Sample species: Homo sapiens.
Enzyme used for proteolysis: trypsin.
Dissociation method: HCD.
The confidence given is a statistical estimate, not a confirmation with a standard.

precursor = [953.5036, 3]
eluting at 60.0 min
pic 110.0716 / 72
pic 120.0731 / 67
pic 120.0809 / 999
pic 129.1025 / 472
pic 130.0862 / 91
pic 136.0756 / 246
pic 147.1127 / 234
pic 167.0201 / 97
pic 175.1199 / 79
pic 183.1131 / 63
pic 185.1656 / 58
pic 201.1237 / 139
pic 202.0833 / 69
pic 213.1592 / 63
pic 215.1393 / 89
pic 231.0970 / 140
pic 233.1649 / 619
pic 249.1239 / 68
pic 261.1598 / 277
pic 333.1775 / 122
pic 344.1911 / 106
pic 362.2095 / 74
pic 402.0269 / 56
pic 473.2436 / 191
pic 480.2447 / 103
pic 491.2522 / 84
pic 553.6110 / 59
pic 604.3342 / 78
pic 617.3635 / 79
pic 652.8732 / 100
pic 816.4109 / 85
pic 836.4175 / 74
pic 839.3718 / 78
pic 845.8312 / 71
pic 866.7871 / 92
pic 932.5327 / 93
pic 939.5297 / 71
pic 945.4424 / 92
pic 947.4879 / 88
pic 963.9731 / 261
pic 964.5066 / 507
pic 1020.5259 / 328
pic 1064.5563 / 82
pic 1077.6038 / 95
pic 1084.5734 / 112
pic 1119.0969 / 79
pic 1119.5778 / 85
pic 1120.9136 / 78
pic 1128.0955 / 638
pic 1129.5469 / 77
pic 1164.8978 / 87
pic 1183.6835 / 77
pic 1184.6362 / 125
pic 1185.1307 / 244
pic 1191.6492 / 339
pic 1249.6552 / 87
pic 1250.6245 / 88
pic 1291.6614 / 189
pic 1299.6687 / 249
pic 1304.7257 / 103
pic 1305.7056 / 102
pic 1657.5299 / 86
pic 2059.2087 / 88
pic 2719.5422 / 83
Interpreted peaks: 147.1127 = y1 | 333.1775 = y3 | 480.2447 = y4 | 964.5066 = y8 | 1077.6038 = y9 | 1191.6492 = y10 | 1304.7257 = y11 | 652.8732 = y11^2+ | 963.9731 = y16^2+ | 1020.5259 = y17^2+ | 1084.5734 = y18^2+ | 1128.0955 = y19^2+ | 1184.6362 = y20^2+ | 1299.6687 = y22^2+ | 866.7871 = y22^3+ | 261.1598 = b2 | 362.2095 = b3 | 491.2522 = b4 | 604.3342 = b5 | 932.5327 = b8 | 129.1025 = y1-H2O | 130.0862 = y1-NH3 | 1119.0969 = y19-H2O^2+ | 1119.5778 = y19-NH3^2+ | 344.1911 = b3-H2O | 473.2436 = b4-H2O | 233.1649 = a2 | 947.4879 = p-H2O^3+ | 183.1131 = int(IS-H2O) | 201.1237 = int(IS) | 215.1393 = int(LT) | 231.0970 = int(TE) | 120.0809 = immonium F | 136.0756 = immonium Y | 1185.1307 = y20^2+ M+1
Peptide call: FLTEISKLTNDYELNITNRLFGEK (confidence 0.99)
Modified residues: none
Molecular formula: C129H204N32O41
Mass error: +1.0 ppm
From protein: Serpin B13 (SERPINB13, Q9UIV8)
Position in protein: 89-112
Precursor neutral mass: 2857.489 Da
Residues the ladder does not order: F1-L2, T9-E13, T17-L20, G22-E23